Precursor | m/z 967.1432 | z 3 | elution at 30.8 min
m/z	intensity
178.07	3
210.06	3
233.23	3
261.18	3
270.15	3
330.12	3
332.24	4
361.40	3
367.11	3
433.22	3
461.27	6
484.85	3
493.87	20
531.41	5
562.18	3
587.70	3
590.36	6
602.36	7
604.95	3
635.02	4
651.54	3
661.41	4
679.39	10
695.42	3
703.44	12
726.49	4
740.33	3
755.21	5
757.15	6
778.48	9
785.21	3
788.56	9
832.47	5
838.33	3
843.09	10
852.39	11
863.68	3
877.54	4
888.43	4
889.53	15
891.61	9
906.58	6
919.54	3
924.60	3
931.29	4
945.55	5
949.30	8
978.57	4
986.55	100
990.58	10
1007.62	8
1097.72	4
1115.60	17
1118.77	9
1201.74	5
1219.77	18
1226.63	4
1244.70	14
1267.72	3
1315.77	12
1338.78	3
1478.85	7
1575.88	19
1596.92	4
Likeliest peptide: AIYLSGGGVANASFGLPDLGMTTMNDVVE (30%)
Identified fragments: b17^2+ at 788.56, b10 at 889.53, b11-NH3 at 986.55, b23^2+ at 1097.72, b16 at 1478.85, b17 at 1575.88

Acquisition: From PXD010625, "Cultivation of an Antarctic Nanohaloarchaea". Experimental condition: run type: fraction series; organism: Candidatus Nanohaloarchaeum antarcticus with Halorubrum lacusprofundi (enrichment co-culture); material: cells (whole cell protein extract); extract: SDS-PAGE gel slice, in-gel trypsin digest; fraction: gel slice above 315 kDa. Digested with trypsin. Acquisition instrument: Orbitrap Fusion Lumos. Low-resolution MS/MS; allow 0.5 m/z on fragment masses.